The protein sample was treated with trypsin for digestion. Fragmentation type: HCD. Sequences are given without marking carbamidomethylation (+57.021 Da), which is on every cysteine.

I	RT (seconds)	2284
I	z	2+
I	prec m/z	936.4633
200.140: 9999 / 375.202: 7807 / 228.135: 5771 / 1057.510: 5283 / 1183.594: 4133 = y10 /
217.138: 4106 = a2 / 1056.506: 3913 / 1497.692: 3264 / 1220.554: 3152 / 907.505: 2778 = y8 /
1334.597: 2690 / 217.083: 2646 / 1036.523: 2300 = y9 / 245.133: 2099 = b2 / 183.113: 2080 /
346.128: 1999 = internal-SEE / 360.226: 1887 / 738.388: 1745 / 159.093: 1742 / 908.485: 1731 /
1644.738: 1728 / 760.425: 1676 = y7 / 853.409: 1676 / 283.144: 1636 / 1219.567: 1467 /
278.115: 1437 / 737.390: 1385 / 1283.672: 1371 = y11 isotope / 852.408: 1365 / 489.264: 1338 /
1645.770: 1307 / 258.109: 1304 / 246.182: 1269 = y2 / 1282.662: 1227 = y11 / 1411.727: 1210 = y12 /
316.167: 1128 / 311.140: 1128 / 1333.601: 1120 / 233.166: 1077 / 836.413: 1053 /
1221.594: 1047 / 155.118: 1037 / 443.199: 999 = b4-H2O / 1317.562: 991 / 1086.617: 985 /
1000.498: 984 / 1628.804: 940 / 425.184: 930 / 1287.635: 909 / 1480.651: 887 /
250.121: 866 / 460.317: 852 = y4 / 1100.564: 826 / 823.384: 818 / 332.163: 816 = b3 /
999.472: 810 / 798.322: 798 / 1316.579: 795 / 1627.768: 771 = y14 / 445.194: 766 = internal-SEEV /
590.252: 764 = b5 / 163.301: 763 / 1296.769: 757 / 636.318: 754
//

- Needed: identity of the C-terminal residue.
  Lysine, i.e. K.

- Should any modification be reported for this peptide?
  No.

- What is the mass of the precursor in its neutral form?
  Neutral mass: 1870.912 Da; formula: (m/z − 1.00728) × 2.

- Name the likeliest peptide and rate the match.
  - MLSEEVFEFGNETLVK | secure, 99%

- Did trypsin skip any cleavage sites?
  No missed cleavages.